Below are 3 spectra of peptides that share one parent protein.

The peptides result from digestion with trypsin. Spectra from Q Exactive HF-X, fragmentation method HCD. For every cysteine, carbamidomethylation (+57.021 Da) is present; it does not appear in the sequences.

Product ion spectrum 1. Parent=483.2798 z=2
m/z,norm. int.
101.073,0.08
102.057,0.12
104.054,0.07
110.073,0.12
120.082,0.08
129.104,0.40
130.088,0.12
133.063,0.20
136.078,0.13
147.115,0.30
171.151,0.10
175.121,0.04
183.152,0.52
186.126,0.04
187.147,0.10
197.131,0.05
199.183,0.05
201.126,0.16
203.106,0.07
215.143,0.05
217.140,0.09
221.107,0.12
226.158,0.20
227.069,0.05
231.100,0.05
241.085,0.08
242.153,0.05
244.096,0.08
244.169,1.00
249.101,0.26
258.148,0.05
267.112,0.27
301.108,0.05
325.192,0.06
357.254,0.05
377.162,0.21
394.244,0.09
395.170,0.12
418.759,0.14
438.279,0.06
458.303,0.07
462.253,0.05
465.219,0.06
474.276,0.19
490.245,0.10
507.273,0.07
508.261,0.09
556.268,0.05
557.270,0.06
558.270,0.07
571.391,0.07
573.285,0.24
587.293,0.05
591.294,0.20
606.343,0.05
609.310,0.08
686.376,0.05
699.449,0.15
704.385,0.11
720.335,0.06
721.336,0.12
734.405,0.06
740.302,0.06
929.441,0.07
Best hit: EHQITIPK [high]
Fragment assignments: {"147.115": "y1", "244.169": "y2", "357.254": "y3", "458.303": "y4", "571.391": "y5", "699.449": "y6", "418.759": "y7(2+)", "267.112": "b2", "395.170": "b3", "508.261": "b4", "609.310": "b5", "129.104": "y1-H2O", "130.088": "y1-NH3", "226.158": "y2-H2O", "249.101": "b2-H2O", "377.162": "b3-H2O", "490.245": "b4-H2O", "591.294": "b5-H2O", "704.385": "b6-H2O", "102.057": "a1", "474.276": "p-H2O(2+)", "187.147": "int IT-CO", "197.131": "int IT-H2O", "215.143": "int IT", "242.153": "int QI", "101.073": "immonium Q", "110.073": "immonium H"}

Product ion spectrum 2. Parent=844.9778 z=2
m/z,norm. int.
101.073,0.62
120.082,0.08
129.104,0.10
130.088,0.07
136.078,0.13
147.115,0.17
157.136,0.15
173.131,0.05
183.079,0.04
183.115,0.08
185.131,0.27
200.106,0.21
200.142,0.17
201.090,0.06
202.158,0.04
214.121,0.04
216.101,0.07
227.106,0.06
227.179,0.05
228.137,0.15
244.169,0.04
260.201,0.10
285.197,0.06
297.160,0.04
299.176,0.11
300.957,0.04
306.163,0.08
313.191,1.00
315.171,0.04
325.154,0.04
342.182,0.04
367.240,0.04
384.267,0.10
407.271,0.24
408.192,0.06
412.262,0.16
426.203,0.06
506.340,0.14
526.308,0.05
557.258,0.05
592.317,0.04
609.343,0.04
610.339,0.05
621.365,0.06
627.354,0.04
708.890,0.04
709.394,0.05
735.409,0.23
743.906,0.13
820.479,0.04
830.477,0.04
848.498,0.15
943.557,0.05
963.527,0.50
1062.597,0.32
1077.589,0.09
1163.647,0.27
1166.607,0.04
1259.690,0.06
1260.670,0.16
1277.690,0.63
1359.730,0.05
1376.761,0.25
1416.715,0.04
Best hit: IAQVNTVDINDVFIK [high]
Fragment assignments: {"147.115": "y1", "260.201": "y2", "407.271": "y3", "506.340": "y4", "621.365": "y5", "735.409": "y6", "848.498": "y7", "963.527": "y8", "1062.597": "y9", "1163.647": "y10", "1277.690": "y11", "1376.761": "y12", "185.131": "b2", "313.191": "b3", "412.262": "b4", "526.308": "b5", "627.354": "b6", "129.104": "y1-H2O", "130.088": "y1-NH3", "1259.690": "y11-H2O", "1260.670": "y11-NH3", "1359.730": "y12-NH3", "743.906": "y13-H2O(2+)", "609.343": "b6-H2O", "709.394": "b7-NH3", "157.136": "a2", "285.197": "a3", "384.267": "a4", "200.106": "int AQ", "200.142": "int QV-CO", "214.121": "int VN", "216.101": "int NT", "228.137": "int QV", "297.160": "int VNT-H2O", "299.176": "int AQV", "315.171": "int VNT", "342.182": "int QVN", "101.073": "immonium Q", "120.082": "immonium F"}

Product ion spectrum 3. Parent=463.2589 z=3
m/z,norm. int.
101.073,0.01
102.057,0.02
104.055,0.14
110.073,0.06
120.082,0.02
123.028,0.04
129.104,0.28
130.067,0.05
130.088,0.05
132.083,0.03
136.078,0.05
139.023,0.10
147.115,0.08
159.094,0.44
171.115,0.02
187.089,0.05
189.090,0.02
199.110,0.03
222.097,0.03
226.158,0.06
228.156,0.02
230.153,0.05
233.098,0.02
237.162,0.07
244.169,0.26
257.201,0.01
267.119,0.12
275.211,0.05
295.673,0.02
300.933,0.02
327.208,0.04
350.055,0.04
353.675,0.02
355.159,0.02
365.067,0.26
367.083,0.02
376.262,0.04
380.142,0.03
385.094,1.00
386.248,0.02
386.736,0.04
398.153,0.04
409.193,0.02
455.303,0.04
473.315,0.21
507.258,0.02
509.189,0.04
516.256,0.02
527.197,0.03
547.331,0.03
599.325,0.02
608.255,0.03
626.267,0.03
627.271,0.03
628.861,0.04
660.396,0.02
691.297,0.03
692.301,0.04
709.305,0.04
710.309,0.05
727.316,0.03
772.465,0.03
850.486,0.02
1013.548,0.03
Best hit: MYKEHQITIPK [high]
Fragment assignments: {"147.115": "y1", "244.169": "y2", "547.331": "y9(2+)", "628.861": "y10(2+)", "409.193": "b6(2+)", "516.256": "b8(2+)", "129.104": "y1-H2O", "130.088": "y1-NH3", "226.158": "y2-H2O", "507.258": "b8-H2O(2+)", "267.119": "a2", "101.073": "immonium Q", "102.057": "immonium E", "104.055": "immonium M", "110.073": "immonium H", "136.078": "immonium Y"}

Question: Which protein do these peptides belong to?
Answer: Probable manganese-dependent inorganic pyrophosphatase (ppaC, A0A7Z8CX59, Carnobacterium divergens).

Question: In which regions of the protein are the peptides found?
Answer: MYKEHQITIPK (126-136), EHQITIPK (129-136), IAQVNTVDINDVFIK (216-230).

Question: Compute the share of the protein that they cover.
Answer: Of the 304 residues in the protein, the peptides cover 26, or 9%.